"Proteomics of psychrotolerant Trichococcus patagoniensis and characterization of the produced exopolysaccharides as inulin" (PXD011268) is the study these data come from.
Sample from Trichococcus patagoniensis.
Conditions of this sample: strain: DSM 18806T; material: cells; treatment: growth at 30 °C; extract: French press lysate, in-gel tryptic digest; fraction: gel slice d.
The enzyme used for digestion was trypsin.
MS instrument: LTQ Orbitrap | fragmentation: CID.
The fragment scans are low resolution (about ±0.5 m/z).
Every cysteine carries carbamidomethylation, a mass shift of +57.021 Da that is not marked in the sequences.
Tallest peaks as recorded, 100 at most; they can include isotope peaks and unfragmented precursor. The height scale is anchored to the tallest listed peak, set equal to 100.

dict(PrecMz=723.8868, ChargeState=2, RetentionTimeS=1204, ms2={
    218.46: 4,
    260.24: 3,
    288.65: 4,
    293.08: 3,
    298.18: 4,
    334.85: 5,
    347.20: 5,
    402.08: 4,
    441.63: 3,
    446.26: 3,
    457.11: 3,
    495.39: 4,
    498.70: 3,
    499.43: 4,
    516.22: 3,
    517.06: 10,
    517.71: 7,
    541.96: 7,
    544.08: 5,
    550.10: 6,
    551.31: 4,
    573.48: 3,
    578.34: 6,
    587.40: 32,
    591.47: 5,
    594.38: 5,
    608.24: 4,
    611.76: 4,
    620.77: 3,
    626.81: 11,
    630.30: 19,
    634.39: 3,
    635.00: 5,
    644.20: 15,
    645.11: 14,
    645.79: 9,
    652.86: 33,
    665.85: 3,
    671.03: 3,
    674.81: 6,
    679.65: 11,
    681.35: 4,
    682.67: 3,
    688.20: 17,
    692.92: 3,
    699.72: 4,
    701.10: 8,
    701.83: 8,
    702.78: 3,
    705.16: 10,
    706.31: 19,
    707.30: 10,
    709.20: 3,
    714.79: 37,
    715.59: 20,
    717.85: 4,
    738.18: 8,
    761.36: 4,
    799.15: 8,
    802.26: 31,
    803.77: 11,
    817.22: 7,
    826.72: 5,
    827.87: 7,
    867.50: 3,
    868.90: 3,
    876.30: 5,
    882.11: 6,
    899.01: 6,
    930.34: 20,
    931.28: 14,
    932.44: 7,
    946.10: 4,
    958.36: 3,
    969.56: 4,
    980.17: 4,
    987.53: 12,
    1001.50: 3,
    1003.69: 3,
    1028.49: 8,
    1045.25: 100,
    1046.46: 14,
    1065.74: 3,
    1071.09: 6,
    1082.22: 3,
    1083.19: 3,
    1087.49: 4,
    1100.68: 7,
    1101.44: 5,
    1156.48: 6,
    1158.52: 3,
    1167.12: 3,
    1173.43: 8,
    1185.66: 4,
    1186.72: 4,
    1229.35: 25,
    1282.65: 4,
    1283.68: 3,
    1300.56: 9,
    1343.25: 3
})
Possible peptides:
1. AAMKNETALGLEAK [0.99]
Mods: none
Chemical formula: C61H107N17O21S
Calculated mass: 1445.7548 Da
Precursor error: +2.9 ppm
Matched intensity: 47%
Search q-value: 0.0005
From protein: Adenylate kinase (adk, A0A2T5IP74)
Position in protein: 38-51
Taxon: Trichococcus patagoniensis
Neutral mass: 1445.759 Da
Assigned peaks: 347.20 (y3); 402.08 (b4); 516.22 (b5); 517.06 (y5); 587.40 (y11²⁺); 630.30 (y6); 652.86 (y12²⁺); 688.20 (y13²⁺); 714.79 (precursor-H2O²⁺); 799.15 (b8-H2O); 802.26 (y8); 817.22 (b8); 930.34 (b9); 987.53 (b10); 1045.25 (y10); 1156.48 (y11-NH3); 1173.43 (y11); 1229.35 (b12); 1282.65 (b13-H2O); 1283.68 (b13-H2O+i); 1300.56 (b13)